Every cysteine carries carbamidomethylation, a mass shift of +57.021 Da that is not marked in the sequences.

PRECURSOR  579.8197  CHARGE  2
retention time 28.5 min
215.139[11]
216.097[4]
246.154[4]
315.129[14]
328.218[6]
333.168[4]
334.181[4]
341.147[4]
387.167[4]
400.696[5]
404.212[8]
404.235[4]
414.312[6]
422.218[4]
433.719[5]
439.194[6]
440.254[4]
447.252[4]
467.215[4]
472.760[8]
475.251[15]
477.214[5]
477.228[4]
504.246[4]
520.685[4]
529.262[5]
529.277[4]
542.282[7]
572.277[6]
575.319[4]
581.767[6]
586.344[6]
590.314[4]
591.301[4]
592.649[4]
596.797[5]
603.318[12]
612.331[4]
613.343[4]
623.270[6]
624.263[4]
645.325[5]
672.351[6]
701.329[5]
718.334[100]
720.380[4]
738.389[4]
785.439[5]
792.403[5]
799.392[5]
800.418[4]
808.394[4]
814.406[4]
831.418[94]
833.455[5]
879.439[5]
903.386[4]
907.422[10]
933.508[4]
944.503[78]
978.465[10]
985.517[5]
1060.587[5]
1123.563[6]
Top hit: TLLIDQAAADK
P(correct): 99%
Molecular formula: C50H87N13O18 | Theoretical neutral mass: 1157.6292 Da | Error: -3.8 ppm | Source protein: Gamma-glutamyl phosphate reductase (proA, Q9A2X6) | Residues: 258-268 | Protein's organism: Caulobacter vibrioides | Precursor neutral mass: 1157.625 Da | Termini: one end was not made by the enzyme
Peak identities:
215.139[11] = b2
216.097[4] = none
246.154[4] = none
315.129[14] = int. DQA
328.218[6] = b3
333.168[4] = none
334.181[4] = none
341.147[4] = none
387.167[4] = none
400.696[5] = none
404.212[8] = y4
404.235[4] = none
414.312[6] = none
422.218[4] = none
433.719[5] = none
439.194[6] = none
440.254[4] = none
447.252[4] = none
467.215[4] = none
472.760[8] = y9(2+)
475.251[15] = y5
477.214[5] = none
477.228[4] = none
504.246[4] = none
520.685[4] = none
529.262[5] = none
529.277[4] = none
542.282[7] = none
572.277[6] = none
575.319[4] = none
581.767[6] = none
586.344[6] = none
590.314[4] = none
591.301[4] = none
592.649[4] = none
596.797[5] = none
603.318[12] = y6
612.331[4] = none
613.343[4] = none
623.270[6] = none
624.263[4] = none
645.325[5] = none
672.351[6] = none
701.329[5] = none
718.334[100] = y7
720.380[4] = none
738.389[4] = none
785.439[5] = none
792.403[5] = none
799.392[5] = none
800.418[4] = none
808.394[4] = none
814.406[4] = none
831.418[94] = y8
833.455[5] = none
879.439[5] = none
903.386[4] = none
907.422[10] = none
933.508[4] = none
944.503[78] = y9
978.465[10] = none
985.517[5] = none
1060.587[5] = none
1123.563[6] = none

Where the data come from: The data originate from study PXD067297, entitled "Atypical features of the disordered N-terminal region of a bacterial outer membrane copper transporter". Sample origin: Caulobacter vibrioides NA1000. The sample: strain: NA1000; medium: PYE. The protease used was trypsin. MS instrument: timsTOF Pro.